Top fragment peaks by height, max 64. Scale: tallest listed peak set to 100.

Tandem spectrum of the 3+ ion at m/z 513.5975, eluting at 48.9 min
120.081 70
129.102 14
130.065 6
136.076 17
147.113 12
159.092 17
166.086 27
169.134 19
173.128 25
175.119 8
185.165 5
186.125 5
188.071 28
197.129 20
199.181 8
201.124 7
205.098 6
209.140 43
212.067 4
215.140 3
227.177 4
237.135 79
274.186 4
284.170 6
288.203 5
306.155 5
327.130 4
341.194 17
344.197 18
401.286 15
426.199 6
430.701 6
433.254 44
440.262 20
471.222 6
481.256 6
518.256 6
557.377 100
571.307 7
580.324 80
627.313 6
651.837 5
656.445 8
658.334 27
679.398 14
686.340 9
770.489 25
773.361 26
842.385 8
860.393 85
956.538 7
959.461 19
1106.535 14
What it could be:
  HVPVFVSDSMVGHK: 0.99
Modifications: none; Theoretical neutral mass: 1537.7711 Da; Error: -0.3 ppm; Cleavages seen: 11 of 13
Ion assignments:
120.08  F immonium
129.10  y1-H2O
147.11  y1
169.13  int VP-CO
197.13  int VP
209.14  a2
237.14  b2
284.17  y2
341.19  y3
344.20  int PVF
430.70  y8(2+)
433.25  b4
440.26  y4
571.31  y5
580.32  b5
658.33  y6
679.40  b6
773.36  y7
842.39  y8-H2O
860.39  y8
959.46  y9
1106.54  y10

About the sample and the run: The peptides come from proteins digested with trypsin. Recorded with HCD fragmentation (instrument: Q Exactive).